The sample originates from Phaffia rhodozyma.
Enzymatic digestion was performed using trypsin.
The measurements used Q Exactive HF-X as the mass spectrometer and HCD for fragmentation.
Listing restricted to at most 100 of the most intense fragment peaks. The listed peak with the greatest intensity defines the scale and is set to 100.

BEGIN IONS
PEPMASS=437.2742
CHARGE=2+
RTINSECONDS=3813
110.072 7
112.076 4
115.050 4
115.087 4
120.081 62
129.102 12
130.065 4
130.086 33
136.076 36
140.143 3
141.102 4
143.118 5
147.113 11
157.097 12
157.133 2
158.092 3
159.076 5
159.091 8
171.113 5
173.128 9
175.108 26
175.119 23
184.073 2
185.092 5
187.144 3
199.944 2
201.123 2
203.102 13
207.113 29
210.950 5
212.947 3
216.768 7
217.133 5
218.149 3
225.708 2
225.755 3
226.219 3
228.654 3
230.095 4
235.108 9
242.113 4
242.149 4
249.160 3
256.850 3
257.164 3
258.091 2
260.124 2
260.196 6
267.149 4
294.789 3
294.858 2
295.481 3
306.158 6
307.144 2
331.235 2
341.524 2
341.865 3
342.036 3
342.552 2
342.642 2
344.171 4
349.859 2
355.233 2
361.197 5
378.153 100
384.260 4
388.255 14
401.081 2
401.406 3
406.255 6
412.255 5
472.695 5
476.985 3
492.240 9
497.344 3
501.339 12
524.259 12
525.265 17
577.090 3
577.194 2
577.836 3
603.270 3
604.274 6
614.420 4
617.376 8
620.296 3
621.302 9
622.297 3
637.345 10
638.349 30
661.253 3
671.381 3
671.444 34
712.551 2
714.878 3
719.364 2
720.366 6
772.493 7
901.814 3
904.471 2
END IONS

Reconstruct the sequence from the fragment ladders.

Precursor record: m/z 437.2742 | charge 2+ | neutral mass 872.534 Da.

y series | from C-terminus | start H2O + H+ (19.018):
y1 147.113: +128.095 = K
y2 260.196: +113.083 = L/I
y3 331.235: +71.039 = A
y4 388.255: +57.020 = G
y5 501.339: +113.084 = L/I
y6 614.420: +113.081 = L/I
y7 671.444: +57.024 = G
y8 772.493: +101.049 = T
Intact peptide (MH+) less the final y ion: 101.05 = T

The b-ion series, read from the N-terminus, with a start of 1.007 (one proton):
b2 203.102: +202.095 = a gap consistent with A + M, or T + T
b3 260.124: +57.022 = G

Match: TTGLLGALK, calculated mass 872.533 Da. The steps do not tell L from I, so the letters chosen there are not shown by the ladders.

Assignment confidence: 99%
Fragment annotation:
| m/z | ion |
|---|---|
| 147.113 | y1 +K |
| 260.196 | y2 +L |
| 331.235 | y3 +A |
| 388.255 | y4 +G |
| 501.339 | y5 +L |
| 614.420 | y6 +L |
| 671.444 | y7 +G |
| 772.493 | y8 +T |
| 203.102 | b2 +TT |
| 260.124 | b3 +G |
| 129.102 | y1-18 |
| 130.086 | y1-17 |
| 185.092 | b2-18 |
| 242.113 | b3-18 |
| 175.108 | a2 |
| 242.149 | internal-LGA |
| 355.233 | internal-LLGA |